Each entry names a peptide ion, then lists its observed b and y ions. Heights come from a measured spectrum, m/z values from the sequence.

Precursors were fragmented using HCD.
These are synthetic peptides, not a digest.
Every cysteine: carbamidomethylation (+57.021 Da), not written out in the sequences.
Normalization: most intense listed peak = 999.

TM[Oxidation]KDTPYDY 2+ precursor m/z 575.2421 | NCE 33
182.081 | 999 "y1"
249.090 | 227 "b2"
297.108 | 759 "y2"
345.660 | 105 "b6++"
377.185 | 48 "b3"
427.192 | 40 "b7++"
460.171 | 49 "y3"
484.705 | 145 "b8++"
492.212 | 219 "b4"
557.224 | 234 "y4"
593.260 | 400 "b5"
658.272 | 30 "y5"
690.313 | 44 "b6"
853.376 | 90 "b7"
901.394 | 162 "y7"
968.403 | 111 "b8"
1048.429 | 26 "y8"

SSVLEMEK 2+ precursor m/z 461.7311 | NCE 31
147.113 | 185 "y1"
175.071 | 354 "b2"
274.140 | 69 "b3"
276.155 | 211 "y2"
325.165 | 21 "y5++"
374.699 | 31 "y6++"
387.224 | 10 "b4"
407.196 | 377 "y3"
536.238 | 435 "y4"
649.323 | 999 "y5"
748.391 | 523 "y6"
835.423 | 130 "y7"

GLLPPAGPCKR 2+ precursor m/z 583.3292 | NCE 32
171.113 | 67 "b2"
175.119 | 37 "y1"
284.197 | 45 "b3"
344.682 | 14 "y6++"
381.250 | 7 "b4"
393.208 | 193 "y7++"
441.734 | 999 "y8++"
496.273 | 4 "b10++"
498.276 | 32 "y9++"
560.297 | 14 "y4"
617.319 | 30 "y5"
688.356 | 44 "y6"
785.409 | 204 "y7"
882.461 | 347 "y8"
995.545 | 9 "y9"

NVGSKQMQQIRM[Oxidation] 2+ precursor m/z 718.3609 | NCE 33
166.053 | 999 "y1"
214.119 | 833 "b2"
322.154 | 203 "y2"
358.172 | 312 "b4"
539.778 | 460 "y8++"
563.297 | 324 "y4"
611.805 | 759 "y10++"
614.326 | 254 "b6"
661.339 | 557 "y11++"
691.356 | 343 "y5"
822.396 | 580 "y6"
950.455 | 767 "y7"
1222.603 | 593 "y10"

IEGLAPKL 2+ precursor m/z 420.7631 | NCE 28
132.102 | 94 "y1"
243.134 | 502 "b2"
260.197 | 102 "y2"
300.155 | 154 "b3"
357.250 | 999 "y3"
413.239 | 12 "b4"
428.287 | 263 "y4"
484.277 | 13 "b5"
541.371 | 28 "y5"
598.392 | 989 "y6"
709.424 | 120 "b7"
727.435 | 670 "y7"

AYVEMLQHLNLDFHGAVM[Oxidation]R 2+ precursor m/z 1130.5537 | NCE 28
463.219 | 253 "b4"
549.281 | 360 "y5"
594.259 | 254 "b5"
686.340 | 323 "y6"
707.343 | 366 "b6"
833.409 | 971 "y7"
899.448 | 340 "y15++"
948.436 | 324 "y8"
972.461 | 956 "b8"
1061.520 | 250 "y9"
1085.545 | 914 "b9"
1175.563 | 999 "y10"
1288.647 | 947 "y11"
1425.706 | 704 "y12"
1427.699 | 644 "b12"

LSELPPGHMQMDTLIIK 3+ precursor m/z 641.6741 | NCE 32
147.113 | 142 "y1"
187.144 | 7 "y3++"
201.123 | 160 "b2"
260.197 | 153 "y2"
330.166 | 194 "b3"
373.281 | 37 "y3"
443.250 | 32 "b4"
486.365 | 13 "y4"
587.413 | 50 "y5"
611.291 | 25 "b11++"
615.323 | 30 "y10++"
643.833 | 16 "y11++"
692.360 | 159 "y12++"
702.440 | 11 "y6"
740.886 | 999 "y13++"
797.428 | 40 "y14++"
833.480 | 17 "y7"
861.950 | 10 "y15++"
905.466 | 42 "y16++"
961.539 | 24 "y8"
1092.579 | 32 "y9"
1221.575 | 117 "b11"
1229.638 | 9 "y10"
1286.660 | 17 "y11"
1383.712 | 54 "y12"
1437.650 | 6 "b13"
1480.765 | 16 "y13"